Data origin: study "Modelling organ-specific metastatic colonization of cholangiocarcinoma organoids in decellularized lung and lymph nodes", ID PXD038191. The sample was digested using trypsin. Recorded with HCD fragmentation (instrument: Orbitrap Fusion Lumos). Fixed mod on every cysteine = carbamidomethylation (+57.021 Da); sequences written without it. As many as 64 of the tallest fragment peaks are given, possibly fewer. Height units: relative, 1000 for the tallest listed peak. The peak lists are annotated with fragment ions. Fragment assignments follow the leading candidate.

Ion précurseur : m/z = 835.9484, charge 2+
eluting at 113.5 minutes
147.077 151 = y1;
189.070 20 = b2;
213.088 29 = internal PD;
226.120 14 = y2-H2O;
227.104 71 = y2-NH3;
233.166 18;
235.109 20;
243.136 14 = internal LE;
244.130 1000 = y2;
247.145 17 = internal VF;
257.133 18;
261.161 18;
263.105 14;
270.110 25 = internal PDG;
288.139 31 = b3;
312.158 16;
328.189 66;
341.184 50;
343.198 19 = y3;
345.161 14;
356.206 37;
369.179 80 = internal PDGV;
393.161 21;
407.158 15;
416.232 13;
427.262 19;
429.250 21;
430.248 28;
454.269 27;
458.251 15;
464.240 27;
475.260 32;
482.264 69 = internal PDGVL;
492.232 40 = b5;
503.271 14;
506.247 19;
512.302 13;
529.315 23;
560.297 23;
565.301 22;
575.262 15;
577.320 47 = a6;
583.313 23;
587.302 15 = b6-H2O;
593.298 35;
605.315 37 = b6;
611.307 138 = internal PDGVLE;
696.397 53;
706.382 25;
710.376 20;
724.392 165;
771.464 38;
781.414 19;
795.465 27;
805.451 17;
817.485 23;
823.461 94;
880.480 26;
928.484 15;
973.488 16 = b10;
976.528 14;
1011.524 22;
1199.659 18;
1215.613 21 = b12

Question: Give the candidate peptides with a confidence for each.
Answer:
1. GMVFGIPDGVLELVPQ (prob. 0.99)

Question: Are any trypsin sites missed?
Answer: The peptide contains none.